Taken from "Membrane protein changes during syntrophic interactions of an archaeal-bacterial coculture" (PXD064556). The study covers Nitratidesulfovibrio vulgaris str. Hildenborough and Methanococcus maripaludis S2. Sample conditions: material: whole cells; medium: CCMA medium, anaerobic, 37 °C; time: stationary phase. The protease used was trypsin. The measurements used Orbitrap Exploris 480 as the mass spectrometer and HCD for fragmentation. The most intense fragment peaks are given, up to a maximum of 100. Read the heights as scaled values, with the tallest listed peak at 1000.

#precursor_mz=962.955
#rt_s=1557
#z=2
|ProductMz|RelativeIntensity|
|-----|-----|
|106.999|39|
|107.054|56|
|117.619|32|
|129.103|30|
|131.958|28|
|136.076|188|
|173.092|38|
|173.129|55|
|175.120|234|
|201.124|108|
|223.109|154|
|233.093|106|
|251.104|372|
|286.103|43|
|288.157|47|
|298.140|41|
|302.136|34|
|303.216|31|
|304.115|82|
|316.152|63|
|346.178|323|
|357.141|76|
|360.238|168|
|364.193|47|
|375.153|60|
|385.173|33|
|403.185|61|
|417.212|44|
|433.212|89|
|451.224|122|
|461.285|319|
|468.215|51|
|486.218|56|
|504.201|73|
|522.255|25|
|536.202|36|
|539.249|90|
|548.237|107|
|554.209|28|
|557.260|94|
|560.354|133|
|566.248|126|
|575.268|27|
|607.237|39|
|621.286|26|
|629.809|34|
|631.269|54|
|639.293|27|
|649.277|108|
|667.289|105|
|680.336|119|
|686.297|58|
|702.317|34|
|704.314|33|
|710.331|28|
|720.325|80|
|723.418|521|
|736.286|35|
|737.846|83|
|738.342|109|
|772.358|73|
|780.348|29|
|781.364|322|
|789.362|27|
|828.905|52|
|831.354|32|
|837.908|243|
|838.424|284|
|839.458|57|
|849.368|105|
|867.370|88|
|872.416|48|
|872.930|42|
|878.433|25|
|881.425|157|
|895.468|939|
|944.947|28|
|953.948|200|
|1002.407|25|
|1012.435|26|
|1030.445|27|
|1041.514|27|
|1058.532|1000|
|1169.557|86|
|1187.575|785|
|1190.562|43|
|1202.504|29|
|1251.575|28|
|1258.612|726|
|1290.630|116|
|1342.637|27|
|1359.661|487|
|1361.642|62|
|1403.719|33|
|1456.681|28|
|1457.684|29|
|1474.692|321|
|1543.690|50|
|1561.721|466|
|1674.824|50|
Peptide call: YSISDTAEYGDYVTGKR
Conf.: firm
Alternative assignments: nothing close
Modifications: none
Calculated monoisotopic mass: 1923.8850 Da
Share of listed intensity explained: 82%
Bond coverage: 15 of 16
Protein: Ketol-acid reductoisomerase (NADP(+)) (ilvC, Q72CA6)
Position in protein: 248-264
Measured neutral mass: 1923.895 Da
Marked peaks: 175.120 y1 | 303.216 y2 | 360.238 y3 | 461.285 y4 | 560.354 y5 | 723.418 y6 | 895.468 y8 | 1058.532 y9 | 1187.575 y10 | 1258.612 y11 | 629.809 y11++ | 1359.661 y12 | 680.336 y12++ | 1474.692 y13 | 737.846 y13++ | 1561.721 y14 | 781.364 y14++ | 837.908 y15++ | 881.425 y16++ | 251.104 b2 | 364.193 b3 | 451.224 b4 | 566.248 b5 | 738.342 b7 | 867.370 b8 | 1030.445 b9 | 878.433 y8-NH3 | 1041.514 y9-NH3 | 1169.557 y10-H2O | 1342.637 y12-NH3 | 1456.681 y13-H2O | 772.358 y14-H2O++ | 828.905 y15-H2O++ | 872.416 y16-H2O++ | 233.093 b2-H2O | 346.178 b3-H2O | 433.212 b4-H2O | 548.237 b5-H2O | 720.325 b7-H2O | 849.368 b8-H2O | 1012.435 b9-H2O | 223.109 a2 | 953.948 precursor-H2O++ | 173.092 int. TA | 173.129 int. SI-CO | 201.124 int. SI | 286.103 int. SDT-H2O | 288.157 int. SIS | 298.140 int. ISD-H2O | 302.136 int. TAE | 304.115 int. SDT | 316.152 int. ISD | 375.153 int. SDTA | 403.185 int. SISD | 136.076 imm(Y) | 1457.684 y13-H2O isotope